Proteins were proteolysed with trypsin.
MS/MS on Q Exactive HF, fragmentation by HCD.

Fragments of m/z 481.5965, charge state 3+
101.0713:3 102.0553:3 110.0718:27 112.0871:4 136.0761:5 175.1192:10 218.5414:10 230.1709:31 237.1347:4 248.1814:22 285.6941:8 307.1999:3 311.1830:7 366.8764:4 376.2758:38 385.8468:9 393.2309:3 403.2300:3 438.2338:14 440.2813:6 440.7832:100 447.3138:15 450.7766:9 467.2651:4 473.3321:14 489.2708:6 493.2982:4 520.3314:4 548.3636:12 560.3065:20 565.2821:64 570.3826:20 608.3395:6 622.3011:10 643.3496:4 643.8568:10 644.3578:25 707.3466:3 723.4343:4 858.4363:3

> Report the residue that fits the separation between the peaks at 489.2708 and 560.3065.
The spacing of 71.0357 matches alanine (A), whose residue mass is 71.0371.

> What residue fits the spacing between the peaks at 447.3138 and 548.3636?
The match is threonine (T): gap 101.0498, residue mass 101.0477.

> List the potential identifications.
[TMT6plex]-MAGAM[Oxidation]STTAK[TMT6plex]
Confidence: confident, 99%

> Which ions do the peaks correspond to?
  376.28 y1
  230.17 cleaved tag
  560.31 b4
  447.31 y2
  548.36 y3
  489.27 b3
  643.35 b5-CH4SO
  707.35 b5

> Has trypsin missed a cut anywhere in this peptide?
Zero.

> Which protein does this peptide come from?
Charged multivesicular body protein 2B (Chmp2b, A0A8I6AB52), residues 114 to 123.